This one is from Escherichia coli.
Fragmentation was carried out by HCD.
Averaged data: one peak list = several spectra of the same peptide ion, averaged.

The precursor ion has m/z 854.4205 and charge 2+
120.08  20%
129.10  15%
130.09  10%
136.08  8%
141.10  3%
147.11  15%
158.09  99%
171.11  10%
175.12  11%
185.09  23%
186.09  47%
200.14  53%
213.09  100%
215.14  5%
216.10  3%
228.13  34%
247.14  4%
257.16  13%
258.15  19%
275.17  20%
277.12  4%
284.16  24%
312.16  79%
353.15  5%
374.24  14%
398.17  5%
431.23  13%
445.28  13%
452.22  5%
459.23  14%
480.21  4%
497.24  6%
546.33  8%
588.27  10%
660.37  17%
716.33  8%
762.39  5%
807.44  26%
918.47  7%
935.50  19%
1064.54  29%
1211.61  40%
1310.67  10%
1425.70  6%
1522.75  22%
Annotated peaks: 213.09 [int. PD], 158.09 [a2], 312.16 [int. PDV], 200.14 [int. VQ-CO], 186.09 [b2], 1211.61 [y10], 228.13 [int. VQ], 1064.54 [y9], 807.44 [y7], 185.09 [int. PD-CO], 1522.75 [y13], 120.08 [imm F], 275.17 [y2], 258.15 [y2-NH3], 935.50 [y8], 660.37 [y6], 129.10 [y1-H2O], 147.11 [y1], 374.24 [y3], 459.23 [int. PDVF], 257.16 [y2-H2O], 445.28 [y4], 588.27 [int. PDVFE], 130.09 [y1-NH3], 1310.67 [y11], 171.11 [int. AV], 716.33 [int. PDVFEQ], 546.33 [y5], 918.47 [y8-NH3], 1425.70 [y12], 497.24 [b5], 398.17 [b4], 277.12 [int. FE], 247.14 [int. VF], 216.10 [int. NT]
Rank 1: (cam)-GAPDVFEQFNTAVQK
Estimated confidence: high, 99%
Elemental formula: C76H114N20O25
Theoretical neutral mass: 1706.8264 Da
Bonds covered: 13 of 14
Residues the ladder does not order: G1-A2